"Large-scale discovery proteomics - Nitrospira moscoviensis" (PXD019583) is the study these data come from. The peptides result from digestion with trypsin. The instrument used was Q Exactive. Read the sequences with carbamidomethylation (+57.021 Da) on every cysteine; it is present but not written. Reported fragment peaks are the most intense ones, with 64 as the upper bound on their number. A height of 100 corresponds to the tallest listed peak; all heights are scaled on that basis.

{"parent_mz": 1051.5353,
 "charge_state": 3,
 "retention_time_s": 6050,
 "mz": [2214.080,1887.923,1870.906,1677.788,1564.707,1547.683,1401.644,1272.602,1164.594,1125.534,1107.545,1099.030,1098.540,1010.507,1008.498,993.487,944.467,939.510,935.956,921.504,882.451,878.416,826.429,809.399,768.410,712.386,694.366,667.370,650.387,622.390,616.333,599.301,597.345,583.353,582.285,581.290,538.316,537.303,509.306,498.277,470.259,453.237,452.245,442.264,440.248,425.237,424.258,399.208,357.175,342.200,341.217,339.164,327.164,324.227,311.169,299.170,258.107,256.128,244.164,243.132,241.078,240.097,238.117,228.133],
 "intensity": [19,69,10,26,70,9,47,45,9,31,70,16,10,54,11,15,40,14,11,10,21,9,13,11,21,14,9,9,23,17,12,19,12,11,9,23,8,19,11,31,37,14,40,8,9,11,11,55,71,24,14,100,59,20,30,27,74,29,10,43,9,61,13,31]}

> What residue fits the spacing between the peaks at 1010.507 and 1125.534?
The gap amounts to 115.027; the matching residue is aspartate (D) at residue mass 115.027.

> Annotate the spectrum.
int(QV) (228.133) | int(PTG-H2O) (238.117) | b2-H2O (240.097) | b2-NH3 (241.078) | int(LE) (243.132) | int(PTG) (256.128) | b2 (258.107) | int(PLL) (324.227) | int(PTGA) (327.164) | b3-H2O (339.164) | int(QVL) (341.217) | int(VLE) (342.200) | b3 (357.175) | y3 (399.208) | a4 (442.264) | b4-H2O (452.245) | b4-NH3 (453.237) | b4 (470.259) | y4 (498.277) | int(PTGAPL) (537.303) | b5-H2O (581.290) | y5 (597.345) | b5 (599.301) | int(PLLYE) (616.333) | b6 (712.386) | y7 (768.410) | b7-NH3 (809.399) | b7 (826.429) | y8 (882.451) | b8-H2O (921.504) | y16-NH3(2+) (935.956) | b8 (939.510) | y16(2+) (944.467) | y9-NH3 (993.487) | y18(2+) (1008.498) | y9 (1010.507) | y20-H2O(2+) (1098.540) | y20-NH3(2+) (1099.030) | y20(2+) (1107.545) | y10 (1125.534) | y11 (1272.602) | y12 (1401.644) | y13-NH3 (1547.683) | y13 (1564.707) | y14 (1677.788) | y16-NH3 (1870.906) | y16 (1887.923) | y20 (2214.080)

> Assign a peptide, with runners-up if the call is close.
- EQVLELNIPTGAPLLYEFDQNGNVVSHR 0.99